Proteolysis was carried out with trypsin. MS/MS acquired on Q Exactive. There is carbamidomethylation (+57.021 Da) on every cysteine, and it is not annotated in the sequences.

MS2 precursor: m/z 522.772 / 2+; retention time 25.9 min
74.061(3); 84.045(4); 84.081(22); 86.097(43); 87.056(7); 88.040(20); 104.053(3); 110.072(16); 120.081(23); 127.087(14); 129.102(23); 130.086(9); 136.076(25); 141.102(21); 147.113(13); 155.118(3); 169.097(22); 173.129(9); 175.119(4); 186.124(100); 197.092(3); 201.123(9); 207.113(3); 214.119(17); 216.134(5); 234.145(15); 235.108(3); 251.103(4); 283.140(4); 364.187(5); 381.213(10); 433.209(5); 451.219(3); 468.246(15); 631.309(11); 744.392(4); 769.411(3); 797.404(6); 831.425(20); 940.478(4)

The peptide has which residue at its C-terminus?
Lysine, K.

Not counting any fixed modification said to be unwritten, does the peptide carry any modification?
No modification to report.

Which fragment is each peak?
84.08 imm. K-NH3
86.10 imm. L/I
87.06 a1
120.08 imm. F
129.10 y1-H2O
130.09 y1-NH3
136.08 imm. Y
147.11 y1
173.13 int(SL-CO)
186.12 a2
197.09 b2-NH3
201.12 int(SL)
207.11 int(SF-CO)
214.12 b2
216.13 y2-H2O
234.15 y2
235.11 int(SF)
251.10 int(YS)
283.14 b3-H2O
364.19 y3-NH3
381.21 y3
451.22 y4-NH3
468.25 y4
631.31 y5
744.39 y6
831.43 y7

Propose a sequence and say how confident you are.
NVSLYSFSK
Reliability: 99%

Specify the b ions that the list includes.
b2.

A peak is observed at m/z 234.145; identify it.
The peak at m/z 234.145 is y2: the last 2 residues (SK), charge 1+.